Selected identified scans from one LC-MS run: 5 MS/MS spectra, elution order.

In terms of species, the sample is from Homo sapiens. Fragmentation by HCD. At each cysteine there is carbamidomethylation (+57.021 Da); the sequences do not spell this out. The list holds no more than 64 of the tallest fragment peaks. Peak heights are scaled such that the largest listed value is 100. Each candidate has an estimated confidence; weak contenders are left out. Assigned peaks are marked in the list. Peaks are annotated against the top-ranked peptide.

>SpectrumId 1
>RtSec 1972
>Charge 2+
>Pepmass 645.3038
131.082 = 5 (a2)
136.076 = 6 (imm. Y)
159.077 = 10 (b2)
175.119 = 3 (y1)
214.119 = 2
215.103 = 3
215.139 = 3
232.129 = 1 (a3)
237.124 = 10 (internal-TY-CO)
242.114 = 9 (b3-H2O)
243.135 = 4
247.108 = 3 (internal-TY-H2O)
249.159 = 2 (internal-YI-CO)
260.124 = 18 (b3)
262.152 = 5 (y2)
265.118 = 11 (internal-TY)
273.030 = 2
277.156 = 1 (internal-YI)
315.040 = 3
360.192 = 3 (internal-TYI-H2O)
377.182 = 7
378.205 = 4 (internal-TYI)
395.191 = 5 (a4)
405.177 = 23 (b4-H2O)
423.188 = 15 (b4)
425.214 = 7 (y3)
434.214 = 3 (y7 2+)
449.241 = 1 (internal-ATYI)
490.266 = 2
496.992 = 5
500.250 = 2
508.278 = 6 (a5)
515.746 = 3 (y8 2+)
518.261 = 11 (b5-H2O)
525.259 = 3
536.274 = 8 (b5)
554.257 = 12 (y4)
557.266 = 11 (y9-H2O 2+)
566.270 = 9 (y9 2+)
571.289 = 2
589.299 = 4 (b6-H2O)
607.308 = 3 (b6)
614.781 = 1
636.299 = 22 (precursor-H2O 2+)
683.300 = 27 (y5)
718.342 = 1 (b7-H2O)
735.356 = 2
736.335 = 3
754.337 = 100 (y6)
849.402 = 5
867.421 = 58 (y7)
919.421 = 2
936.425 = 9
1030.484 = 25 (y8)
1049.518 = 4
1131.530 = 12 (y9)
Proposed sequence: SATYIAEEYSR (confident, 99%)
Modifications: none | Molecular formula: C56H84N14O21 | Calculated monoisotopic mass: 1288.5935 Da | Protein's organism: Homo sapiens | Measured neutral mass: 1288.593 Da

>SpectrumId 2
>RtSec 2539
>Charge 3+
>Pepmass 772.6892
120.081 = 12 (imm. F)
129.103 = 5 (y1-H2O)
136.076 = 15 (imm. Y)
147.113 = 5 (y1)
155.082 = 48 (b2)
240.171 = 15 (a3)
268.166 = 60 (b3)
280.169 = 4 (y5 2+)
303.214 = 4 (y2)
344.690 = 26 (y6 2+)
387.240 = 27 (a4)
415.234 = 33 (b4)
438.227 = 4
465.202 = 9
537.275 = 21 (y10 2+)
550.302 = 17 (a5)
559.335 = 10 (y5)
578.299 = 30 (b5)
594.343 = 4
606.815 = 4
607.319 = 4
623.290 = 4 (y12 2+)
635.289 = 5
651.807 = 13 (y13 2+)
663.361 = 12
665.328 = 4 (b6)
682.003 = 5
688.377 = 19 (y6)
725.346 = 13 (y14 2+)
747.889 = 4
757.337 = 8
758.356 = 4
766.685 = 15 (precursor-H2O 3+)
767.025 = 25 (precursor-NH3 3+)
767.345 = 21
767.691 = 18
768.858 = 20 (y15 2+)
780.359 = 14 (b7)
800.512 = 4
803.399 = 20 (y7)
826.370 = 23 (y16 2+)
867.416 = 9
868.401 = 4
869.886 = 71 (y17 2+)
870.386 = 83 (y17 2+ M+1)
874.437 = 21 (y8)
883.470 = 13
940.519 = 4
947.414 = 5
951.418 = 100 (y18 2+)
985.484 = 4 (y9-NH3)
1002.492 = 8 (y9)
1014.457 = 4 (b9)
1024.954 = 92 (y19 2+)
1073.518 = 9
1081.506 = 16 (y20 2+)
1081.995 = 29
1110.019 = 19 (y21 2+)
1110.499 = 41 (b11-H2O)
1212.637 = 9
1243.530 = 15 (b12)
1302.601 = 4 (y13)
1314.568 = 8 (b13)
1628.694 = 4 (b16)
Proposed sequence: PGIFYSDSFGGDAQADEGQARK (confident, 99%)
Modifications: none | Molecular formula: C100H146N28O36 | Calculated monoisotopic mass: 2315.0455 Da | Protein's organism: Homo sapiens | Measured neutral mass: 2315.046 Da

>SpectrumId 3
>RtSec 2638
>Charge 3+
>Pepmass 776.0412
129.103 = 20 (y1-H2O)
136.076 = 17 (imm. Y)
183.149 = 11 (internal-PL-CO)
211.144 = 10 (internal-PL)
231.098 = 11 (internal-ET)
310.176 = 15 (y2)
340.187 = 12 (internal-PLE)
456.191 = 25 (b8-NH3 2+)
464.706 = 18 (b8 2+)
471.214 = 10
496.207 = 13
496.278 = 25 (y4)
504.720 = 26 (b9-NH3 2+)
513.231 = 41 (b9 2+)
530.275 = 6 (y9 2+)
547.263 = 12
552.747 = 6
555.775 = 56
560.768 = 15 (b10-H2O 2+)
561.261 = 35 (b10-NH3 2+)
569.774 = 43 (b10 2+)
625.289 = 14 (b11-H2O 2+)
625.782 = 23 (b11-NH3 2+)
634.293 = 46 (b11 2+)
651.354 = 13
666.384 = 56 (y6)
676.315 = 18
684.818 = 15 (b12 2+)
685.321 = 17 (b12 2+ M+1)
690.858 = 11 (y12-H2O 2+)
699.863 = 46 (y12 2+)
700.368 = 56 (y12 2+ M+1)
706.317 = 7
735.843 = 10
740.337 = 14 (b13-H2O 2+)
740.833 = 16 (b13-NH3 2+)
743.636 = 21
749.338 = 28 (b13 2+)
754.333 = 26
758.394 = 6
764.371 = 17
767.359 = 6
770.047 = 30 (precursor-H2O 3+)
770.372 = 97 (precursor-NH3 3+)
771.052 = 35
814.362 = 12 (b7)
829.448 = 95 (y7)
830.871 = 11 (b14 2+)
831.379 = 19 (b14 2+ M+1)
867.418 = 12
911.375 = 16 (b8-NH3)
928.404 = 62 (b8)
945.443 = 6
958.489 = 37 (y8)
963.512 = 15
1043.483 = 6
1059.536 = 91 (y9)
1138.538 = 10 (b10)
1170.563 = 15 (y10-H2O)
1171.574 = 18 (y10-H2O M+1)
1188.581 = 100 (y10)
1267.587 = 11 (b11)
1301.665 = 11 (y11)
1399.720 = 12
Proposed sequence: PTKDEENNPLETEYGLSVYK (confident, 99%)
Modifications: none | Molecular formula: C102H156N24O38 | Calculated monoisotopic mass: 2325.1012 Da | Protein's organism: Homo sapiens | Measured neutral mass: 2325.102 Da

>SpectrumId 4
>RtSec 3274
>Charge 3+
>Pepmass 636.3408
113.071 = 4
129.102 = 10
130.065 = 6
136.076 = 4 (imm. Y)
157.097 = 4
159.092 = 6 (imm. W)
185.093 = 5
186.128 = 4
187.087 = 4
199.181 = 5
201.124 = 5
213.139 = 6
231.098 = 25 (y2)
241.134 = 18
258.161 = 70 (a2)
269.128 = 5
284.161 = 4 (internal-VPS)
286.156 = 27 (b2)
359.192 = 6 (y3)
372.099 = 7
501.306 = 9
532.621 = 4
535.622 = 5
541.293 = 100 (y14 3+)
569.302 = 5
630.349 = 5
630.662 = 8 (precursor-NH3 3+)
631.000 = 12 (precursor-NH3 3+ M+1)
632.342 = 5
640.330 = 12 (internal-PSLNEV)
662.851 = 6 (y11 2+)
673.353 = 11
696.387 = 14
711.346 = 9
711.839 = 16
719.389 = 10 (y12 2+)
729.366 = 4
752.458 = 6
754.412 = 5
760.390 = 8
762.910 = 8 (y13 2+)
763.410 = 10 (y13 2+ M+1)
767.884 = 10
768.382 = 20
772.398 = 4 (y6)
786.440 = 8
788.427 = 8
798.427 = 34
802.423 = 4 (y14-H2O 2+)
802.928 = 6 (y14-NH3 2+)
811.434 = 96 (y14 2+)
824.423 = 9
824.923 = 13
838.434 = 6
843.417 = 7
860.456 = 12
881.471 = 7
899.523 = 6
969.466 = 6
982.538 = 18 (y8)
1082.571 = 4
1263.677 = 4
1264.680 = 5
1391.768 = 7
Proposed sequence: WVPSLNEVPLHYLKPN[Deamidated] (confident, 99%)
Modifications: deamidation on N16 | Molecular formula: C91H135N21O24 | Calculated monoisotopic mass: 1905.9989 Da | Protein's organism: Homo sapiens | Measured neutral mass: 1906.001 Da

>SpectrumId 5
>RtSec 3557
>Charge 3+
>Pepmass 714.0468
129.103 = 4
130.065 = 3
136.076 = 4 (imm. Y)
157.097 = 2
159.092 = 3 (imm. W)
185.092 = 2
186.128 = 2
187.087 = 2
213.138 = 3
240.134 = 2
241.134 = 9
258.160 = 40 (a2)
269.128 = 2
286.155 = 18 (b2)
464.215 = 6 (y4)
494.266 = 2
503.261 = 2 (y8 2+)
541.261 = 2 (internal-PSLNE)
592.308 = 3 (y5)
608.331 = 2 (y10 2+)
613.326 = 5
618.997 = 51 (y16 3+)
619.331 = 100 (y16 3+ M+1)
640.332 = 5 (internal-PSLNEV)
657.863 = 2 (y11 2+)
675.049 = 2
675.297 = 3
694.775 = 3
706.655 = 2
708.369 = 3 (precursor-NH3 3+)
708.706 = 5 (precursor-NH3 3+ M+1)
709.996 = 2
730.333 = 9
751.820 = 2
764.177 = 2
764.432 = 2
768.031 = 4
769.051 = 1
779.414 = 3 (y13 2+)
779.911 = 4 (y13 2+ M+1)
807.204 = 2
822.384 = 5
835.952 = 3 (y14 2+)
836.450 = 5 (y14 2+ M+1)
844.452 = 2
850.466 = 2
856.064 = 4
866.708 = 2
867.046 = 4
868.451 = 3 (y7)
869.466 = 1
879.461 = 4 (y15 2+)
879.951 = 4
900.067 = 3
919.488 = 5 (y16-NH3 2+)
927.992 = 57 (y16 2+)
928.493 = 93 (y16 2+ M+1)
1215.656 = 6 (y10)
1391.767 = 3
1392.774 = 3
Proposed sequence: WVPSLNEVPLHYLKPNSF (confident, 99%)
Modifications: none | Molecular formula: C103H150N24O26 | Calculated monoisotopic mass: 2139.1153 Da | Protein's organism: Homo sapiens | Measured neutral mass: 2139.119 Da